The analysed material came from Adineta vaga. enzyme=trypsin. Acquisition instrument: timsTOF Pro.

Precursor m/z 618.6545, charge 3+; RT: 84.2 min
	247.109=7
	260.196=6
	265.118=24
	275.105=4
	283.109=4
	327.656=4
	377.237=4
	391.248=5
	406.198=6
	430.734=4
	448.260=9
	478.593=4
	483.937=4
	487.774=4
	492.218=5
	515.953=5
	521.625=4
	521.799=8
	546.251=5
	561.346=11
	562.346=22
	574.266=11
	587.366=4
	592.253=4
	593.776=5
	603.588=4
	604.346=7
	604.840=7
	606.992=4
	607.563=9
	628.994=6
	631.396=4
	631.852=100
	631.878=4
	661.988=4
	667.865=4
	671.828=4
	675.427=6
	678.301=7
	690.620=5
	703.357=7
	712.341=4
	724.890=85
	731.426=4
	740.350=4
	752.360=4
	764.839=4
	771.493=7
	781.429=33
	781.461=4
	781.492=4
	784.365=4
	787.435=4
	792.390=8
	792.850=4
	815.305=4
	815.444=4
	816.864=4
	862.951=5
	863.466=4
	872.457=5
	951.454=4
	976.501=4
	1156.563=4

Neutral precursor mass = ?
Mass (neutral) 1852.942 Da, computed as (m/z − 1.00728) × 3.

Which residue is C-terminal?
K, lysine.

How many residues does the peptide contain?
Peptide length = 15 residues.

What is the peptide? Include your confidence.
EYLWGYRDPILGMLK
How sure: 90%
Other contenders: none in contention

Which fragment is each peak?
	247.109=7 [unassigned]
	260.196=6 [y2]
	265.118=24 [a2]
	275.105=4 [b2-H2O]
	283.109=4 [unassigned]
	327.656=4 [unassigned]
	377.237=4 [unassigned]
	391.248=5 [unassigned]
	406.198=6 [b3]
	430.734=4 [unassigned]
	448.260=9 [y4]
	478.593=4 [unassigned]
	483.937=4 [unassigned]
	487.774=4 [unassigned]
	492.218=5 [internal GYRD]
	515.953=5 [unassigned]
	521.625=4 [unassigned]
	521.799=8 [y9^2]
	546.251=5 [unassigned]
	561.346=11 [y5]
	562.346=22 [unassigned]
	574.266=11 [b4-H2O]
	587.366=4 [unassigned]
	592.253=4 [unassigned]
	593.776=5 [unassigned]
	603.588=4 [unassigned]
	604.346=7 [unassigned]
	604.840=7 [unassigned]
	606.992=4 [unassigned]
	607.563=9 [unassigned]
	628.994=6 [unassigned]
	631.396=4 [unassigned]
	631.852=100 [y11^2]
	631.878=4 [unassigned]
	661.988=4 [unassigned]
	667.865=4 [unassigned]
	671.828=4 [unassigned]
	675.427=6 [unassigned]
	678.301=7 [unassigned]
	690.620=5 [unassigned]
	703.357=7 [unassigned]
	712.341=4 [unassigned]
	724.890=85 [y12^2]
	731.426=4 [unassigned]
	740.350=4 [unassigned]
	752.360=4 [unassigned]
	764.839=4 [unassigned]
	771.493=7 [y7]
	781.429=33 [y13^2]
	781.461=4 [unassigned]
	781.492=4 [unassigned]
	784.365=4 [unassigned]
	787.435=4 [unassigned]
	792.390=8 [unassigned]
	792.850=4 [unassigned]
	815.305=4 [unassigned]
	815.444=4 [unassigned]
	816.864=4 [unassigned]
	862.951=5 [y14^2]
	863.466=4 [unassigned]
	872.457=5 [unassigned]
	951.454=4 [b7-NH3]
	976.501=4 [unassigned]
	1156.563=4 [unassigned]